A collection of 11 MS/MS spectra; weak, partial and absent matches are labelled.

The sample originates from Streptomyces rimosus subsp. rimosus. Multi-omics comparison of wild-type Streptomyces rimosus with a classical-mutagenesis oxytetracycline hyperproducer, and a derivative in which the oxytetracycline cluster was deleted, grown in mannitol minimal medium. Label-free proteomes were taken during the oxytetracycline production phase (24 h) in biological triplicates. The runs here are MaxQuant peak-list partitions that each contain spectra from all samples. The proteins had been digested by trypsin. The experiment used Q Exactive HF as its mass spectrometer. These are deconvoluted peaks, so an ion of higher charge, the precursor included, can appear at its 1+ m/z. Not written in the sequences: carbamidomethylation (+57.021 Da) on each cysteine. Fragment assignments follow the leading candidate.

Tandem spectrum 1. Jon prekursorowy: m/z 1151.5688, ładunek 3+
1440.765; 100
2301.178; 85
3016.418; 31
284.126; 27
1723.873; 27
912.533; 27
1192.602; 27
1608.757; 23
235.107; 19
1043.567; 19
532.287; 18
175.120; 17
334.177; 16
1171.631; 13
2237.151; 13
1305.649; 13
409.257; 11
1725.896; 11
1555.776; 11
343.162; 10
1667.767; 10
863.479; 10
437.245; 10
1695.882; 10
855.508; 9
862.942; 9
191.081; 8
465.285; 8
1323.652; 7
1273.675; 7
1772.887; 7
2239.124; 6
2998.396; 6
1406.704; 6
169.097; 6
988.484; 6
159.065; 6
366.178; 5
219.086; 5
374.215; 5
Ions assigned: 175.12 is y1 | 863.48 is y8 | 1305.65 is y13 | 1406.70 is y14 | 1608.76 is y16 | 3016.42 is y29 | 437.25 is b4 | 988.48 is b10 | 2998.40 is y29-H2O | 409.26 is a4
Best match: VTVHPGGPDQWITATFHSDTNGGVDVTFNGAVR - 0.60

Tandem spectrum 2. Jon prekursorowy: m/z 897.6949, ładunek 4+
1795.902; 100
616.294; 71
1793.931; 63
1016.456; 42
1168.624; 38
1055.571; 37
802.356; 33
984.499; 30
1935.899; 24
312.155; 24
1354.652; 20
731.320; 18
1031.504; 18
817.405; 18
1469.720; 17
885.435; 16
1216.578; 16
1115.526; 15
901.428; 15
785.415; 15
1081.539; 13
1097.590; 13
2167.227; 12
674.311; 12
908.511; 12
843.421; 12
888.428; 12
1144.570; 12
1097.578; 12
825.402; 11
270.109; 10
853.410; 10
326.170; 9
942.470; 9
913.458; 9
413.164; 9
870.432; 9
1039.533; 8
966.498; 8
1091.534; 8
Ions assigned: 616.29 is y6 | 731.32 is y7 | 802.36 is y8 | 901.43 is y9 | 1016.46 is y10 | 1115.53 is y11 | 1216.58 is y12 | 908.51 is b9 | 1055.57 is b10 | 312.16 is internal PVD | 326.17 is internal PDI | 413.16 is internal DPAE | 674.31 is internal PDIYNA
Best match: VIGPVVDVEFPVDAM(ox)PDIYNALTVDVADPAEDGK at M+1 - 0.85

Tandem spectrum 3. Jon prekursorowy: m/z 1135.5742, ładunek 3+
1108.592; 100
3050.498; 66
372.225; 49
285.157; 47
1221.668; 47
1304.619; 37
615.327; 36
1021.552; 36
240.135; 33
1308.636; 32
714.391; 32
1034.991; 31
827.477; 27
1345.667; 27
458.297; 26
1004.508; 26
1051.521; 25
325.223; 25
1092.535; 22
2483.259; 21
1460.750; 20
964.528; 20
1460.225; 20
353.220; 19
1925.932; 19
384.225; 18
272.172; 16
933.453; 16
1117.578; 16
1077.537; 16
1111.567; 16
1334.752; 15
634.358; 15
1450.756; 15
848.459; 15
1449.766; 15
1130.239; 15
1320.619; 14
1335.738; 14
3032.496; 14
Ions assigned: 272.17 is y2 | 615.33 is y7 | 714.39 is y8 | 827.48 is y9 | 964.53 is y10 | 1021.55 is y11 | 1108.59 is y12 | 1221.67 is y13 | 1334.75 is y14 | 1449.77 is y15 | 1460.23 is y28++ | 3050.50 is y29 | 240.14 is b3 | 353.22 is b4 | 1345.67 is b12 | 1034.99 is b19++ | 3032.50 is y29-H2O | 933.45 is b17-NH3++ | 325.22 is a4
Best match: APAIMFNEDKLDHLESAADLISGHLVGSGAAPR at M+2 - 0.90

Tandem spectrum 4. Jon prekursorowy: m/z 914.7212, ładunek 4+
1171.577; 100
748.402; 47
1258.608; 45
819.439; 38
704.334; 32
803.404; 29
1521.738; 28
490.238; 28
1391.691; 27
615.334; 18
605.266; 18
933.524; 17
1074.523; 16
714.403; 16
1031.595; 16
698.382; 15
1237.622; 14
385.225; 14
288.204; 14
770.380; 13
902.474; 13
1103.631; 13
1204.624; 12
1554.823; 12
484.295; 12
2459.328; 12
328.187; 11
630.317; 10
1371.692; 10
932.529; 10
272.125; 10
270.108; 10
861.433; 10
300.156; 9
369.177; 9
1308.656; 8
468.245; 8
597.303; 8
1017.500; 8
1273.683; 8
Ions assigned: 490.24 is y5 | 605.27 is y6 | 704.33 is y7 | 803.40 is y8 | 902.47 is y9 | 1017.50 is y10 | 1074.52 is y11 | 1171.58 is y12 | 1258.61 is y13 | 1371.69 is y14 | 385.23 is b3 | 484.30 is b4 | 615.33 is b5 | 714.40 is b6 | 270.11 is internal PGD | 272.13 is internal GDV | 300.16 is internal ELG | 369.18 is internal PGDV | 468.25 is internal PGDVV
Best match: VVWVMVP(ox)AGAATQSTIDELGELLSPGDVVVDGGNSR at M+1 - 0.80 / VVWVM(ox)VPAGAATQSTIDELGELLSPGDVVVDGGNSR at M+1 - 0.10
The peaks do not settle the modification site.

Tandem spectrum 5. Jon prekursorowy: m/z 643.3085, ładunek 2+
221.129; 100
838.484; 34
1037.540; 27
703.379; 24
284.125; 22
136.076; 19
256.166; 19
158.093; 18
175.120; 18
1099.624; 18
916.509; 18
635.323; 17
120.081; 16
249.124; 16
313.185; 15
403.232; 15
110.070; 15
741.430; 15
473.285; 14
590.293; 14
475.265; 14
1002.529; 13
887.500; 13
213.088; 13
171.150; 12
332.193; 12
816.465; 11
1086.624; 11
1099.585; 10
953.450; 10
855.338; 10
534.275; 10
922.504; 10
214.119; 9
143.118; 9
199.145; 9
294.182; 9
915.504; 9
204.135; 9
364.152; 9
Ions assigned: 204.14 is y2 | 332.19 is y3 | 403.23 is y4 | 534.28 is y5 | 635.32 is y6 | 249.12 is b2 | 364.15 is b3 | 221.13 is a2 | 120.08 is imm(F)
Best match: TFDSSLTMAQGK - 0.99

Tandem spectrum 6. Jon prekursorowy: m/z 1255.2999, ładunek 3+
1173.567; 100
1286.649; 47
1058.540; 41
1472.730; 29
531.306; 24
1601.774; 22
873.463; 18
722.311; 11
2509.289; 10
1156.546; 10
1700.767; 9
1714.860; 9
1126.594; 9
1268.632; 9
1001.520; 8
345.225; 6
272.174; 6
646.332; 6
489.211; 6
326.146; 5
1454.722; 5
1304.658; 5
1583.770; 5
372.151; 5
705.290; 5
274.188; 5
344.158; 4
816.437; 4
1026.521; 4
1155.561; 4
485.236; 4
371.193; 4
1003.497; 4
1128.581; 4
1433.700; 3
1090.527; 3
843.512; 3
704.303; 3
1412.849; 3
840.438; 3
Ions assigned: 274.19 is y2 | 345.23 is y3 | 531.31 is y4 | 646.33 is y5 | 816.44 is y7 | 873.46 is y8 | 1001.52 is y9 | 1058.54 is y10 | 1173.57 is y11 | 1286.65 is y12 | 1472.73 is y13 | 1601.77 is y14 | 1714.86 is y15 | 344.16 is b3 | 722.31 is b6 | 1003.50 is b9 | 1090.53 is b10 | 1304.66 is b12 | 1155.56 is y11-H2O | 1156.55 is y11-NH3 | 1268.63 is y12-H2O | 1454.72 is y13-H2O | 1583.77 is y14-H2O | 326.15 is b3-H2O | 489.21 is b4-H2O | 704.30 is b6-H2O | 705.29 is b6-NH3 | 1433.70 is b13-H2O | 371.19 is internal EQL | 372.15 is internal NEQ | 485.24 is internal LNEQ
Best match: NQTYNTPALSTLFLLNEQLEWIN(deam)GQGGLDWAVR at M+1 - 0.90

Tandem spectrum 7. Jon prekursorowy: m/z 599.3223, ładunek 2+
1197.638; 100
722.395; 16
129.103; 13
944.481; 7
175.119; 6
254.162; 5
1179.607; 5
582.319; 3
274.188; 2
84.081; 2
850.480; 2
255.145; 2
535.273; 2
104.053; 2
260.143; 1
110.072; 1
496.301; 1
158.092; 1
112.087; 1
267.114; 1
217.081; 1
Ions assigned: 175.12 is y1 | 944.48 is y9 | 254.16 is b2 | 158.09 is y1-NH3 | 1197.64 is prec | 112.09 is imm(R-NH3)
Best match: PRPETLSGQGR - 0.60

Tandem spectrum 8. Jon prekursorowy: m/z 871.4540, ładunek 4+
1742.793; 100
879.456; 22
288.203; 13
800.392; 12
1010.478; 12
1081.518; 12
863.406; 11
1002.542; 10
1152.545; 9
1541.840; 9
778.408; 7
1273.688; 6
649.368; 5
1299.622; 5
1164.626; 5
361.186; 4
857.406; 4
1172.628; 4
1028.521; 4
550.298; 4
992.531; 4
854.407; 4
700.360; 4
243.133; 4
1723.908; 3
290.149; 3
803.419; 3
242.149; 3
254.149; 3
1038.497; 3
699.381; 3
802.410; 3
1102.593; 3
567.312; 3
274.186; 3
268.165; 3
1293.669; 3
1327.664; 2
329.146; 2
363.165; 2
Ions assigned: 288.20 is y2 | 550.30 is y4 | 649.37 is y5 | 778.41 is y6 | 879.46 is y7 | 992.53 is y8 | 1164.63 is y10 | 1293.67 is y11 | 567.31 is b6 | 254.15 is internal PVG
Best match: AEPVGLFVETFGTATVDVDKIETAITEVFDLR - 0.90

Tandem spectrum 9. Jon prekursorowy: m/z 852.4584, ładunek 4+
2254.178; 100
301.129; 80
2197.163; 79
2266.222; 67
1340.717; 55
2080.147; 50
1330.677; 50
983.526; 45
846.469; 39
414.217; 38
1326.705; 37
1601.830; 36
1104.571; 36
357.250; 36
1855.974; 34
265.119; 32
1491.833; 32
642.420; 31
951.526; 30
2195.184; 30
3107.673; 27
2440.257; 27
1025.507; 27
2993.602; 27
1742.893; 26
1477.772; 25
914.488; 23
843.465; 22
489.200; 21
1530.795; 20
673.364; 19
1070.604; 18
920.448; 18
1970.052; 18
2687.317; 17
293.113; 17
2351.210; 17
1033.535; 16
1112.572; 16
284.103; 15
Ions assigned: 357.25 is y3 | 642.42 is y6 | 2080.15 is y20 | 2195.18 is y21 | 951.53 is b10 | 1326.71 is b13 | 2351.21 is b23
Best match: LGLLTHSTAGFIDPGFSGHVTLELSNVATLPIK at M+1 - 0.50 / LGLLTHSTAGFIDPGFSGHVTLELSN(deam)VATLPIK - 0.10
Either deamidation, or the instrument picked a heavier isotope.

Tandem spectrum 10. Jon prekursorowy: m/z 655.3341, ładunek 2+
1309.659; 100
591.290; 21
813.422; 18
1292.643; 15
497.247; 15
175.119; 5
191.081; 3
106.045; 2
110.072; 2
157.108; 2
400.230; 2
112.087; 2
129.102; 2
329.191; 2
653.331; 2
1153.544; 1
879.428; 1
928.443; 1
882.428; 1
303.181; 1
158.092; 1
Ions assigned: 175.12 is y1 | 303.18 is y3 | 813.42 is y8 | 928.44 is y9 | 1153.54 is y11 | 497.25 is b4 | 653.33 is b6 | 879.43 is b8 | 157.11 is y1-H2O | 158.09 is y1-NH3 | 1309.66 is prec | 112.09 is imm(R-NH3)
Best match: RPQN(deam)GVPEQAGR - 0.99

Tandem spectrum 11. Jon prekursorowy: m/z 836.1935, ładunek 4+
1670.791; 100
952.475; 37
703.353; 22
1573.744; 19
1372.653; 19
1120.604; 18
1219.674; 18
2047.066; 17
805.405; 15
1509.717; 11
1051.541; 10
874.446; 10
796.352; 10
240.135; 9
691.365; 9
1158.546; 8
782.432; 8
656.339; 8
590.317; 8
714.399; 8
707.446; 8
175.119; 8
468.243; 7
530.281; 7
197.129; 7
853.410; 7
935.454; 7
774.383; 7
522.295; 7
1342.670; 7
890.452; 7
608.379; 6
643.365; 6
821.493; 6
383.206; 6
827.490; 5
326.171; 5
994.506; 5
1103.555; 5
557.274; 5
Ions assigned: 175.12 is y1 | 703.35 is y6 | 1103.56 is y10 | 1372.65 is y13 | 1509.72 is y14 | 2047.07 is y19 | 557.27 is b5 | 656.34 is b6 | 326.17 is internal PDL | 383.21 is internal WVP
Best match: LADAWVPDLLTVPTLLIHGPDDTLAPWSASR at M+1 - 0.90